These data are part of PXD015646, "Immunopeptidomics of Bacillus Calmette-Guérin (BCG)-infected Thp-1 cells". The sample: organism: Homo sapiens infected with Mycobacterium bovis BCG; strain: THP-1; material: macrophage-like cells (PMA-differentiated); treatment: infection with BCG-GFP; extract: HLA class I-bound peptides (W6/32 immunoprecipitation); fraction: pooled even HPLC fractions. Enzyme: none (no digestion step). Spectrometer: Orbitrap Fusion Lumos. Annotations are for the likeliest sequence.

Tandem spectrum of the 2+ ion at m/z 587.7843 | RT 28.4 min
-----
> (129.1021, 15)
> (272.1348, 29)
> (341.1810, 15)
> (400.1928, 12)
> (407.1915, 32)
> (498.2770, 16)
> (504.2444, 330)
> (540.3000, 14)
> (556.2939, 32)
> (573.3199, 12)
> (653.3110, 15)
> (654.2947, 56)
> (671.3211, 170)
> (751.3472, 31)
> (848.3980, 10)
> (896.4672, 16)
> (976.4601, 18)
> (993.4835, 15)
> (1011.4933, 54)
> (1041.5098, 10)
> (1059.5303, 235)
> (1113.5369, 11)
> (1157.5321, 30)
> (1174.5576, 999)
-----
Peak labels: {"272.1348": "int. RD", "400.1928": "b3", "407.1915": "y3", "504.2444": "y4", "556.2939": "b4", "653.3110": "b5-H2O", "654.2947": "b5-NH3", "671.3211": "b5", "751.3472": "b6-NH3", "848.3980": "b7-NH3", "976.4601": "b8-NH3", "993.4835": "b8", "1059.5303": "y8", "1174.5576": "precursor"}
Ranked matches: {"DQRRDPPQY": "99%"}
Calculated mass: 1173.5527 Da
Precursor mass error: +1.2 ppm
Share of listed intensity explained: 91%
Bonds covered: 6 of 8
Source protein: Non-secretory ribonuclease (RNASE2, P10153)
Residues: 142-150
Neutral mass: 1173.554 Da
Order not fixed by the main ion series: Q2-R3, P7-Q8